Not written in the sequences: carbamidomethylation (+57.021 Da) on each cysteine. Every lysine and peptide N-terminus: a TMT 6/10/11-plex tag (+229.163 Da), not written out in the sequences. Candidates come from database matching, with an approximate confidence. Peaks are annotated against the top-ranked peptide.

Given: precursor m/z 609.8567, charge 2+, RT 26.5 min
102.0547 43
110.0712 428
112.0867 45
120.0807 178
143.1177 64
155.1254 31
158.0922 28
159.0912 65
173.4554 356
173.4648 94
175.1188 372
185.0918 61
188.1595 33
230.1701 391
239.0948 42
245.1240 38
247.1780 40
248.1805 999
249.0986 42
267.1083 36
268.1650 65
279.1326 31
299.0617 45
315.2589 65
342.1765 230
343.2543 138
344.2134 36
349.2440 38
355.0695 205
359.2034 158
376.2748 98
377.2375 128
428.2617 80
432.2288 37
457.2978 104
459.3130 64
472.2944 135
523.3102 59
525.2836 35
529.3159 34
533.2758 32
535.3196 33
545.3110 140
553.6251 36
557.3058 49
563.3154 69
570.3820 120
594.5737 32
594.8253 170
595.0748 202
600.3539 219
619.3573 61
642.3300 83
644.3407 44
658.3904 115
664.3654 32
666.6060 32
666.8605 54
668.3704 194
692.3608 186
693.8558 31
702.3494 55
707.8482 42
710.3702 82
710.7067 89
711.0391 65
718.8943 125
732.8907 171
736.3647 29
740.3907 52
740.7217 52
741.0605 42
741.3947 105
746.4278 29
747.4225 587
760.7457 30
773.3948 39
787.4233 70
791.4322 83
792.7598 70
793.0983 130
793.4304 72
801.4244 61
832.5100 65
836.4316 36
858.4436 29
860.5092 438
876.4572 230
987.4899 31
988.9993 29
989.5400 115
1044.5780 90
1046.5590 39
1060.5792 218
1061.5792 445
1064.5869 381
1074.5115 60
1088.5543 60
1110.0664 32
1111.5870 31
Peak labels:
mz,ion
102.0547,imm(E)
112.0867,imm(R-17)
120.0807,imm(F)
158.0922,y1-17
175.1188,y1
230.1701,intact tag
245.1240,y2-17
315.2589,a1
342.1765,y3-17
343.2543,b1
359.2034,y3
472.2944,b2
600.3539,b3
619.3573,y5
747.4225,b4
832.5100,a5
858.4436,y7-18
860.5092,b5
876.4572,y7
Leading candidate: LEQFIPSR (confident, 99%)
Precursor error: +1.4 ppm; Bonds covered: 6 of 7; Organism: Homo sapiens; Precursor neutral mass: 1217.699 Da

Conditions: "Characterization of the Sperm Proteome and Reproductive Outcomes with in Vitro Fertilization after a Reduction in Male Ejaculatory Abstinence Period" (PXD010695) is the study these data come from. Origin (species): Homo sapiens. Protease used: trypsin. Run on Orbitrap Fusion, fragmented with HCD.